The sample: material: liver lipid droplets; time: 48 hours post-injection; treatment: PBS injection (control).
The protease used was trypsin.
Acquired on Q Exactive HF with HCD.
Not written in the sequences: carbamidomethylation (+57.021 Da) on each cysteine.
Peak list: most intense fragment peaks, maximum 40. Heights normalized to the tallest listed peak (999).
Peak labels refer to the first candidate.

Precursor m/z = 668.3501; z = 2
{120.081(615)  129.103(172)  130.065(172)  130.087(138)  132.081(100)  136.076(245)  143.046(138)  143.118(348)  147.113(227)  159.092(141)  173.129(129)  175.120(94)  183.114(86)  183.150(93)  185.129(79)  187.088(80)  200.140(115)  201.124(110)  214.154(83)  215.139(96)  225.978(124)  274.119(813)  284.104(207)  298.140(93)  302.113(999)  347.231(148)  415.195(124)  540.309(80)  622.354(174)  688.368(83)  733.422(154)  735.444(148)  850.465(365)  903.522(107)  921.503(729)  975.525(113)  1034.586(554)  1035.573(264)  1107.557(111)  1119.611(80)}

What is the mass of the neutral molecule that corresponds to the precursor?
From (m/z − 1.00728) × 2 we get 1334.686 Da.

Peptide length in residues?
It has 11 residues.

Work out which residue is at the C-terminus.
Lysine, symbol K.

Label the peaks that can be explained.
120.081	F immonium
129.103	y1-H2O
130.087	y1-NH3
147.113	y1
159.092	W immonium
173.129	internal-LS-CO
183.114	internal-LS-H2O
185.129	internal-LA
201.124	internal-LS
274.119	a2
284.104	b2-H2O
302.113	b2
347.231	y3
415.195	b3
622.354	y5
735.444	y6
850.465	y7
921.503	y8
1034.586	y9

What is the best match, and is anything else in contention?
DWLADLFQLSK
Match probability: 0.99

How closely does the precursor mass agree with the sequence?
Calculated m/z 668.3508 implies an error of -1.1 ppm.

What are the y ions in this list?
y1, y3, y5, y6, y7, y8 and y9.

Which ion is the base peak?
The signal at m/z 302.113 is annotated b2: the first 2 residues (DW), charge 1+.